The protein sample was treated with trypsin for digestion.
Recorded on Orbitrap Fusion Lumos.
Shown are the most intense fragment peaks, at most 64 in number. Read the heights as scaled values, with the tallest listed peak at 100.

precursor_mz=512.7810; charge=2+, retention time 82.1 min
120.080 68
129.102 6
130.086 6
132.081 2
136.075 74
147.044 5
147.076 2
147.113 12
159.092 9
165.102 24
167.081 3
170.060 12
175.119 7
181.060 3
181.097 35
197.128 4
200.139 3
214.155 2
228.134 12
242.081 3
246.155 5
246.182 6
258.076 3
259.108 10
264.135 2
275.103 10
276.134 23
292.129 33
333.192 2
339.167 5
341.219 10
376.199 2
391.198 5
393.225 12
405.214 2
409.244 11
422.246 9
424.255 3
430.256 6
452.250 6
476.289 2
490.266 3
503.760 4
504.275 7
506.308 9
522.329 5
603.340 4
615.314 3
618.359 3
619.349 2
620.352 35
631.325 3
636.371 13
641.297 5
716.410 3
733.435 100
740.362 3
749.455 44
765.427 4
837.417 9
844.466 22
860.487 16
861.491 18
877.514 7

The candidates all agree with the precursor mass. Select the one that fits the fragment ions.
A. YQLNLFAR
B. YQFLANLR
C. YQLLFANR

Answer: A
Matched b and y ions by option: 9 for A, 4 for B and 6 for C.

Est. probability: 99%
Assigned peaks: y6 at 733.435, Y immonium at 136.075, F immonium at 120.080, y5 at 620.352, b2 at 292.129, y7-NH3 at 844.466, y7 at 861.491, internal-LN at 228.134, y3 at 393.225, internal-LNL at 341.219, b2-NH3 at 275.103, y4 at 506.308, y1 at 175.119, y2 at 246.155, internal-LN-CO at 200.139, b5-NH3 at 615.314, y6-NH3 at 716.410, y3-NH3 at 376.199, b3 at 405.214, a2 at 264.135